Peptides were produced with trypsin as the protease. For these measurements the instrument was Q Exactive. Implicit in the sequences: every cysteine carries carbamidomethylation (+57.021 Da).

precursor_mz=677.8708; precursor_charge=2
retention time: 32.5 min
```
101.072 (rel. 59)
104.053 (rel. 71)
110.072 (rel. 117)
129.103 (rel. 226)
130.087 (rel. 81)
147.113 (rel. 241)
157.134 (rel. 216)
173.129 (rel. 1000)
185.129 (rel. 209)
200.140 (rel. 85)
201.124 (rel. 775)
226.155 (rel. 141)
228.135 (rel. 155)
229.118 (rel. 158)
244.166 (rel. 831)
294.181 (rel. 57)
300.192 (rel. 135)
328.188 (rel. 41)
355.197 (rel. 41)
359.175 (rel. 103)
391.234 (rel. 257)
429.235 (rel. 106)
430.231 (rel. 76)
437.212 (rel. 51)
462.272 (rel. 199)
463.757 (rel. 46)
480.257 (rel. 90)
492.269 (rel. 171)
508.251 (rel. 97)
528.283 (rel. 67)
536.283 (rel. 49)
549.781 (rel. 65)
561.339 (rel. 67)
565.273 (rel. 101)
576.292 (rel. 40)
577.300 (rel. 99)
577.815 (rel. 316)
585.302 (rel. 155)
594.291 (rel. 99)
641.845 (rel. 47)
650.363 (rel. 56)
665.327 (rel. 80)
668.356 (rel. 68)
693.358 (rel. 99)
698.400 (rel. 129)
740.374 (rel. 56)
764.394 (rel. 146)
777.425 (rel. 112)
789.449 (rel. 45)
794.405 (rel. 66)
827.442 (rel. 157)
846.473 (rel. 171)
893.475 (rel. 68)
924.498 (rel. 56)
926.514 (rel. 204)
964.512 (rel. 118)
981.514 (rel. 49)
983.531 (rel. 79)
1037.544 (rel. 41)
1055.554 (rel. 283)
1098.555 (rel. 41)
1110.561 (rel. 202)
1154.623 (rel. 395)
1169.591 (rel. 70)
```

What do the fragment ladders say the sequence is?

With a charge of 2+, the precursor at m/z 677.8708 amounts to 1353.727 Da as a neutral molecule.

y series, read from the C-terminus, beginning at water plus a proton (19.018):
y1 147.113: +128.095 = K
y2 294.181: +147.068 = F
y3 391.234: +97.053 = P
y4 462.272: +71.038 = A
y5 561.339: +99.067 = V
y6 698.400: +137.061 = H
y7 827.442: +129.042 = E
y8 926.514: +99.072 = V
y9 1055.554: +129.040 = E
y10 1154.623: +99.069 = V
Remainder from the last y ion to MH+: 200.11 = a gap consistent with L/I + S, or T + V

The b series is read from the N-terminus and starts from a proton (1.007):
b2 201.124: +200.117 = a gap consistent with L/I + S, or T + V
b3 300.192: +99.068 = V
b4 429.235: +129.043 = E
b? 794.405: +365.170 = a gap (residues unknown)
b? 893.475: +99.070 = V
b? 964.512: +71.037 = A
Between the last b ion and the whole peptide (MH+ - H2O): 372.21 = a gap (residues unknown)

What the steps support is <200.117>VEVEHVAPFK; they leave the rest open.

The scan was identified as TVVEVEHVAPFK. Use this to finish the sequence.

TV accounts for the 200.117 gap (calc. 200.116).
Calculated mass 1353.729 Da; observed 1353.727 Da.

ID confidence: 0.99
Interpreted peaks:
y1: 147.113
y2: 294.181
y3: 391.234
y4: 462.272
y5: 561.339
y6: 698.400
y7: 827.442
y8: 926.514
y8²⁺: 463.757
y9: 1055.554
y10: 1154.623
y10²⁺: 577.815
b2: 201.124
b3: 300.192
b4: 429.235
b7: 794.405
b8: 893.475
b9: 964.512
y1-H2O: 129.103
y1-NH3: 130.087
y9-H2O: 1037.544
a2: 173.129
internal-VE: 229.118
internal-VVE: 328.188
internal-EHVA: 437.212
immonium H: 110.072
Likely interfering peptide: ALADHGIVFGEPK (2+), giving b2 185.129, y2 244.166, y4 430.231, b5 508.251, b6 565.273, y5 577.300, b8 777.425, y7 789.449, y8 846.473, b9 924.498, b10 981.514, y9 983.531, y10 1098.555, b11 1110.561, y11 1169.591